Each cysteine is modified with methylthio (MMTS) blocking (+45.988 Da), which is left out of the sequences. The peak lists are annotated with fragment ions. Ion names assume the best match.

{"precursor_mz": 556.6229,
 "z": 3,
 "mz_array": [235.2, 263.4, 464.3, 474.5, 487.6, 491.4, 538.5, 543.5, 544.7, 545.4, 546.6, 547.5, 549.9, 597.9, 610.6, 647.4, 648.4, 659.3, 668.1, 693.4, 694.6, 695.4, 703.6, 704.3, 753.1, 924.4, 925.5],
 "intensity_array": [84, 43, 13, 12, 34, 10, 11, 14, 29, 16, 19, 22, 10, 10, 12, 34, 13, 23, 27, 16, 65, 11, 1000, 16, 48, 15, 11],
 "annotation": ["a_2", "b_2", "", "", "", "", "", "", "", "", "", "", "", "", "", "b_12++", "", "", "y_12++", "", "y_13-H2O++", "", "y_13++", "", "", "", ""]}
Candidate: YVADKIN(+0.98)GFNAVVEK
Reliability: 90%
Mods: deamidation on N7
Chemical formula: C76H118N18O24
Precursor error: -5.8 ppm
Intensity explained: 77%
Bond coverage: 3 of 14
From protein: Cuticle protein (BEMITA_LOCUS4223, A0A9P0G4C0)
Residues: 166-180
Neutral mass: 1666.847 Da
Residues the ladder does not order: Y1-V2, D4-V12, V13-K15

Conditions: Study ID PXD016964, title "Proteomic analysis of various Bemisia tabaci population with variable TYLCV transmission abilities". Sample origin: Bemisia tabaci. Sample conditions: material: whole adult insects; medium: cotton seedlings. The protease here was trypsin. Acquisition was done on LTQ Orbitrap Velos. Expect fragment mass errors of up to 0.5 m/z.